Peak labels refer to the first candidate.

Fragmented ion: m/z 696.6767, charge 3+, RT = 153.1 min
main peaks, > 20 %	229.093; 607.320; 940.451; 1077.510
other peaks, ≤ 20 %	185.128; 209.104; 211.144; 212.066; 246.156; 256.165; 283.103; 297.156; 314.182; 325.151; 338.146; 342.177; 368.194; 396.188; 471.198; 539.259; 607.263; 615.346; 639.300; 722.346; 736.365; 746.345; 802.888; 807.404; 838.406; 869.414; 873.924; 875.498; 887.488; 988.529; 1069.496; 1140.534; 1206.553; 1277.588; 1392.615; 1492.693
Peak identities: 607.32 = y5, 229.09 = b3, 940.45 = y8, 1077.51 = y9, 869.41 = y7, 1392.62 = y12, 873.92 = y16^2, 539.26 = y9^2, 256.17 = int. IAA, 212.07 = b3-17, 838.41 = y15^2, 746.35 = y13^2, 802.89 = y14^2, 1206.55 = y10, 1277.59 = y11, 314.18 = a4, 722.35 = y6, 471.20 = int. HAFD, 342.18 = b4, 185.13 = int. IA, 338.15 = int. AEH, 246.16 = y2, 639.30 = y11^2, 396.19 = b5-17, 209.10 = int. HA, 325.15 = b4-17
Candidate sequences:
1) NGGIAALVDAEHAFDPTYAR - firm, 99%
Elemental formula: C92H138N26O30 | Monoisotopic mass: 2087.0072 Da | Mass error: +0.5 ppm | Explained intensity: 85% | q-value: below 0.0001 | Organism: Chlorobaculum tepidum | Order not shown by the fragments: N1-G3, P16-Y18, A19-R20

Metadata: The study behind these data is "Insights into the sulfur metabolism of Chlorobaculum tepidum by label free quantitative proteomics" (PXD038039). Species of origin: Chlorobaculum tepidum TLS. Experimental condition: material: whole cell lysate; time: 40 hours post incubation. Proteins were subjected to digestion with trypsin. Frag. method: HCD.